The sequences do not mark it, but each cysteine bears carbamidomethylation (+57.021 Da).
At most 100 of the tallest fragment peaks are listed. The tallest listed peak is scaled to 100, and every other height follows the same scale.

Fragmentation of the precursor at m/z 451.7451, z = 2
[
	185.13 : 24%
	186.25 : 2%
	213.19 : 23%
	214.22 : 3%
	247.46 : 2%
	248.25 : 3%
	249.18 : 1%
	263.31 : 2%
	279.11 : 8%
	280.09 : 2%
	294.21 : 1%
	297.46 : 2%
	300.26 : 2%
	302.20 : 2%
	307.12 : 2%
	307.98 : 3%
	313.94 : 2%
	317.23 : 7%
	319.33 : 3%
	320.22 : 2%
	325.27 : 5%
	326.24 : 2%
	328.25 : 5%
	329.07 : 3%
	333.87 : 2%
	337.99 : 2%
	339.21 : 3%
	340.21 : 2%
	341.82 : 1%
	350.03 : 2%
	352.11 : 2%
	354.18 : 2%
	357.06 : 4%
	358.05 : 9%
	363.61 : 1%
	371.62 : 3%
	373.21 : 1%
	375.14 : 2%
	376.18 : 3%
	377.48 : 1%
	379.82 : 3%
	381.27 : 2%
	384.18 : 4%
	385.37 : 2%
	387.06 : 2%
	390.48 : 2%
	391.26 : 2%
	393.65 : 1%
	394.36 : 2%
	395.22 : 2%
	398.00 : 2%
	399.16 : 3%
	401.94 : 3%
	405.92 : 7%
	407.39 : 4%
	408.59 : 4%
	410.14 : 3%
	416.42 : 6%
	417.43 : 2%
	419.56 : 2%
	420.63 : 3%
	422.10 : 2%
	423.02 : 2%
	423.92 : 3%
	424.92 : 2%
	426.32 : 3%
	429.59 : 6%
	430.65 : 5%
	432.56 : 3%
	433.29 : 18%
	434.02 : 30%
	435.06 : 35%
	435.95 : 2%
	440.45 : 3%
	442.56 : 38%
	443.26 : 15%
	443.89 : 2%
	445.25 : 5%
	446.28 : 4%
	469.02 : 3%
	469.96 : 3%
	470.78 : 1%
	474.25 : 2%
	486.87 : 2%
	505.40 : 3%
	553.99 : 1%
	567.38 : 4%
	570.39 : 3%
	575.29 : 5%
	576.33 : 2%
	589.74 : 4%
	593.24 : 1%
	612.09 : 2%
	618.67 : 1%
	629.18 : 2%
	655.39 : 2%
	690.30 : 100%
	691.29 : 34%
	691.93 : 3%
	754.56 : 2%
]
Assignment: LVDTPETK (0.95)
Modifications: none
Mass error: -0.0 ppm
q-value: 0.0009
Precursor neutral mass: 901.476 Da
Order taken from the database: L1-V2, P5-E6, T7-K8
Matched peaks: y2 (248.25), y4 (474.25), y5 (575.29), y6 (690.30), b2 (213.19), b3 (328.25), b6 (655.39), y5-H2O++ (279.11), a2 (185.13), precursor-H2O++ (442.56), y5 M+1 (576.33), y6 M+1 (691.29)

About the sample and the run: enzyme=trypsin. Acquisition: CID on LTQ Orbitrap Velos. Fragment tolerance: 0.5 m/z.